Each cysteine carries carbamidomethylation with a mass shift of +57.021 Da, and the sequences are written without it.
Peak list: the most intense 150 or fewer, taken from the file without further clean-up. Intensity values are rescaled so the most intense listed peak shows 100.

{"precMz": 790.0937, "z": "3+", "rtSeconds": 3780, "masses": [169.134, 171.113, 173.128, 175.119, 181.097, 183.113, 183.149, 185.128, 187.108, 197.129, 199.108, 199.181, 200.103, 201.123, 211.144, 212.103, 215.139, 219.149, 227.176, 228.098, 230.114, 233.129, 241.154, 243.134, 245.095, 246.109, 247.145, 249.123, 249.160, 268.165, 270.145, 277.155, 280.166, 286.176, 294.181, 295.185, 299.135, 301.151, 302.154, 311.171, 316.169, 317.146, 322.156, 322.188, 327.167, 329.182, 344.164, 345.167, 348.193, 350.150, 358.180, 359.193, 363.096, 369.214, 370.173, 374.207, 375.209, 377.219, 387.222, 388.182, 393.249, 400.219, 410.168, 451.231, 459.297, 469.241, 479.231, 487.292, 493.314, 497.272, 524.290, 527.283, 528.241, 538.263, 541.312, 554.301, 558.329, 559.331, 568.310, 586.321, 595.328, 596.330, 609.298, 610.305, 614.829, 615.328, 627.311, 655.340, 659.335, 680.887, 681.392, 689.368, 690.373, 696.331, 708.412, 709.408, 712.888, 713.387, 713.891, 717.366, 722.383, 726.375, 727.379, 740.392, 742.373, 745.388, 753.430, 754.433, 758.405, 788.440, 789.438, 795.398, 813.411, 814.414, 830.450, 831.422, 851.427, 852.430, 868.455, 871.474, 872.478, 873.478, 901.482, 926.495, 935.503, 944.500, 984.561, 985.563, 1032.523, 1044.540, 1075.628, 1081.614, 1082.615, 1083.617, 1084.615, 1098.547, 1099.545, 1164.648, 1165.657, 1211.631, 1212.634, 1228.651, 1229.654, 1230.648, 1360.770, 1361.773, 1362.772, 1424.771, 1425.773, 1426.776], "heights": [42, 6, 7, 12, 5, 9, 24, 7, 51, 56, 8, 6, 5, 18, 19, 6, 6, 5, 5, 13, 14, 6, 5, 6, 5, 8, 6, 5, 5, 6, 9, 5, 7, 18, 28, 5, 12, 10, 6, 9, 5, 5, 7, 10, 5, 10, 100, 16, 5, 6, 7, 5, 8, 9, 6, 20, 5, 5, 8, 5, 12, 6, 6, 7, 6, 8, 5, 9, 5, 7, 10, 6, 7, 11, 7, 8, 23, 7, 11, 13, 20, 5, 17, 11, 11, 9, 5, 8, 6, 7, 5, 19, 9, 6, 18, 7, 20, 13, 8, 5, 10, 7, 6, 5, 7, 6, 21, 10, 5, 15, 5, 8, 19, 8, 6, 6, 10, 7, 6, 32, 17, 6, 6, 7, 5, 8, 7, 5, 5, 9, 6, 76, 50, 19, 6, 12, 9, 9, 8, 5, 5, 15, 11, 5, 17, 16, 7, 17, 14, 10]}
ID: SVVTQASSAIPVM[+15.9949]PLYIAMVFK (99%)
Mods: oxidation on M13; Formula: C109H178N24O30S2; Calculated monoisotopic mass: 2367.2582 Da; Precursor mass error: +0.4 ppm; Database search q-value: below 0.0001; Taxon: Aliivibrio salmonicida; Precursor neutral mass: 2367.259 Da; Residues whose order the peaks leave open: S1-V2, Q5-A6, S7-A9, P11-V12, F21-K22
Labelled peaks:
ion	m/z
y2	294.181
y3	393.249
y3^2	197.129
y4	524.290
y5	595.328
y6	708.412
y7	871.474
y8	984.561
y9	1081.614
y9^2	541.312
y10	1228.651
y10^2	614.829
y12	1424.771
y12^2	712.888
b2	187.108
b3	286.176
b4	387.222
b6	586.321
b9	831.422
b10	944.500
y2-NH3	277.155
y10-CH4SO	1164.648
y10-NH3	1211.631
y12-CH4SO	1360.770
y12-CH4SO^2	680.887
b3-H2O	268.165
b4-H2O	369.214
b5-H2O	497.272
b6-H2O	568.310
b7-H2O	655.340
b8-H2O	742.373
b9-H2O	813.411
b10-H2O	926.495
a6	558.329
internal ASS-H2O	228.098
internal ASS	246.109
internal TQA	301.151
internal AMV	302.154
internal VTQ-H2O	311.171
internal IAM	316.169
internal ASSA	317.146
internal VTQ	329.182
internal PVM[+15.9949]	344.164
internal YIA	348.193
internal M[+15.9949]PL	358.180
internal SSAI	359.193
internal PLY	374.207
internal TQAS	388.182
internal VTQA	400.219
internal YIAM	479.231
internal PLYI	487.292
internal PVM[+15.9949]PL	554.301
internal PLYIAM	689.368
internal PVM[+15.9949]PLY	717.366
y2 isotope	295.185
internal PVM[+15.9949] isotope	345.167
internal PLY isotope	375.209
a6 isotope	559.331
y5 isotope	596.330
y10^2 isotope	615.328
y12-CH4SO^2 isotope	681.392
internal PLYIAM isotope	690.373
y12^2 isotope	713.387
y12^2 2nd isotope	713.891
b9-H2O isotope	814.414
y7 isotope	872.478
y7 2nd isotope	873.478
y8 isotope	985.563
y9 isotope	1082.615
y9 2nd isotope	1083.617
y9 3rd isotope	1084.615
y10-CH4SO isotope	1165.657
y10-NH3 isotope	1212.634
y10 isotope	1229.654
y10 2nd isotope	1230.648
y12-CH4SO isotope	1361.773
y12-CH4SO 2nd isotope	1362.772
y12 isotope	1425.773
y12 2nd isotope	1426.776

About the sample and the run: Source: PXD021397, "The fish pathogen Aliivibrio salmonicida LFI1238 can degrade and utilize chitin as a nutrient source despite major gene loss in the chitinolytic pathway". In terms of species, the sample is from Aliivibrio salmonicida LFI1238. Sample conditions: strain: LFI1238; medium: minimal medium with 1% beta-chitin as sole carbon source; time: mid-exponential phase. The proteins had been digested by trypsin. Which instrument and fragmentation? Q Exactive and HCD.